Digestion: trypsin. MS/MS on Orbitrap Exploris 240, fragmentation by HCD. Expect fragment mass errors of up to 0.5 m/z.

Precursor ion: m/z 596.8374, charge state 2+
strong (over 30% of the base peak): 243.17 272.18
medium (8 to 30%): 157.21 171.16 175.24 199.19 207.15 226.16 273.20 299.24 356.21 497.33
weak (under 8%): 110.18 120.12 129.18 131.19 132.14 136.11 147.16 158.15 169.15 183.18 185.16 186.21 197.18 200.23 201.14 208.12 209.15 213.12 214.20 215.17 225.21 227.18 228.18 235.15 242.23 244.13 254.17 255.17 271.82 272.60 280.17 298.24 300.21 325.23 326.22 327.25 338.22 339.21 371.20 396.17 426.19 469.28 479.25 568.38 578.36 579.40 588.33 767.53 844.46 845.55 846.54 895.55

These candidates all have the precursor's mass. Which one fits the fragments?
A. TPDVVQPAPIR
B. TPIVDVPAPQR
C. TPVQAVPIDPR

Choice C (TPVQAVPIDPR).

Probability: 0.99
Peak assignments: 272.18 (y(2)); 175.24 (y(1)); 497.33 (b(5)); 199.19 (b(2)); 157.21 (y(1)-H2O); 171.16 (a(2)); 299.24 (y(5)^2); 298.24 (b(3)); 255.17 (y(2)-NH3); 578.36 (b(6)-H2O); 280.17 (b(3)-H2O); 568.38 (a(6)); 767.53 (y(7)); 479.25 (b(5)-H2O); 895.55 (y(8))